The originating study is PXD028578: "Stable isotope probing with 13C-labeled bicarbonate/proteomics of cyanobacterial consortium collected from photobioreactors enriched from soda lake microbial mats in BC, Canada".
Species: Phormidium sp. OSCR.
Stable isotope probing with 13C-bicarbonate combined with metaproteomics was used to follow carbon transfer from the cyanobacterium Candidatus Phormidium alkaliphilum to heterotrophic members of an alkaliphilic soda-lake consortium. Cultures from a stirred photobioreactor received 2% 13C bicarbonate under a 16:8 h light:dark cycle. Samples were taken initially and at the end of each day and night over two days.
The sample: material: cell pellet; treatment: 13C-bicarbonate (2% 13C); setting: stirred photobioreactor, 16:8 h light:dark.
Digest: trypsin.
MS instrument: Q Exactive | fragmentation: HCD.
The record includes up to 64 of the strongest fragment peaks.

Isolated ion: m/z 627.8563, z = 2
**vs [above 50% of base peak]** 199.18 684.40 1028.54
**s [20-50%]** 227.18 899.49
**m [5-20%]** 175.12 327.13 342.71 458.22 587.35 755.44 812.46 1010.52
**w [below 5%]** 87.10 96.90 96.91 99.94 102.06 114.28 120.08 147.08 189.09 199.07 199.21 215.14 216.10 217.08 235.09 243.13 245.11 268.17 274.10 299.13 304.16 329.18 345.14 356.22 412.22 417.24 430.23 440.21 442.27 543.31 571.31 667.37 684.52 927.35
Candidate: LIESGAPGIIER
Confidence: near certain
Other contenders: -
Calculated mass: 1253.6980 Da
Error: +0.1 ppm
Explained intensity: 90%
Backbone bonds with an ion: 9 of 11
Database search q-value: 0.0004
Measured neutral mass: 1253.698 Da
Residues the ladder does not order: G8-I9
Peak annotations: 175.12 is y(1); 304.16 is y(2); 417.24 is y(3); 587.35 is y(5); 684.40 is y(6); 342.71 is y(6)(2+); 755.44 is y(7); 812.46 is y(8); 899.49 is y(9); 1028.54 is y(10); 227.18 is b(2); 356.22 is b(3); 571.31 is b(6); 667.37 is y(6)-NH3; 1010.52 is y(10)-H2O; 199.18 is a(2); 543.31 is a(6); 189.09 is ES-CO internal; 199.07 is ES-H2O internal; 215.14 is IE-CO internal; 216.10 is SGA internal; 217.08 is ES internal; 243.13 is IE internal; 268.17 is PGI internal; 274.10 is ESG internal; 345.14 is ESGA internal; 102.06 is imm. E